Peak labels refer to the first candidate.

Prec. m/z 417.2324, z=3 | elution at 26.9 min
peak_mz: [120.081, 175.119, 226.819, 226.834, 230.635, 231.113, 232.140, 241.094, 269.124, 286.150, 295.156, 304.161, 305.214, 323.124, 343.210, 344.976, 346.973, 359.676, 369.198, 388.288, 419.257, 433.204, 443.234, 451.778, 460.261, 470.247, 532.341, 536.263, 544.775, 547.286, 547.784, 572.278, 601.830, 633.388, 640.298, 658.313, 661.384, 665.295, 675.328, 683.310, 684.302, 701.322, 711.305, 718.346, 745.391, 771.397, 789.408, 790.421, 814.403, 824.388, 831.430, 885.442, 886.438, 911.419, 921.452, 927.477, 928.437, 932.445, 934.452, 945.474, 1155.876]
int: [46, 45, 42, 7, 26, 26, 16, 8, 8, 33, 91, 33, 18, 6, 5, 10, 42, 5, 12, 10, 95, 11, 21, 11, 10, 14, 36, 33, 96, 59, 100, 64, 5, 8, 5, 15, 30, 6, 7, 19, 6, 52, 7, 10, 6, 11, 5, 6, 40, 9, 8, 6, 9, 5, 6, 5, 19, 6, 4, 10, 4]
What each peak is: y1 +R (175.119) | y2 +E (304.161) | y3 +R (460.261) | y3++ (230.635) | y4++ +E (295.156) | y5 +E (718.346) | y5++ (359.676) | y6 +L (831.430) | b1 +[TMTpro]-N (419.257) | b2 +L (532.341) | b3 +E (661.384) | b4 +E (790.421) | y2-H2O (286.150) | y3-NH3 (443.234) | y4-NH3 (572.278) | y5-NH3 (701.322) | y6-NH3 (814.403) | a3 (633.388) | intact tag (305.214)
Sequences that fit:
  [TMTpro]-NLEERER (prob. 0.99)
Modified residues: a TMTpro tag on the N-terminus | Molecular formula: C45[13C]7H89N15[15N]2O18 | Monoisotopic mass: 1248.6747 Da | Matched intensity: 46% | Bond coverage: 6 of 6 | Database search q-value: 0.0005 | Protein: Ribonuclease Y 2 (rny2, Q6ML54) | Location: 53-59 | Taxon: Bdellovibrio bacteriovorus | Order not fixed by the main ion series: none

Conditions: The sample is from Bdellovibrio bacteriovorus HD100. Sample details: strain: HD100 and K-12 MG1655; material: cell pellet; genotype: wild type; medium: Ca/HEPES buffer. The protease used was trypsin. MS/MS acquired on Orbitrap Fusion Lumos.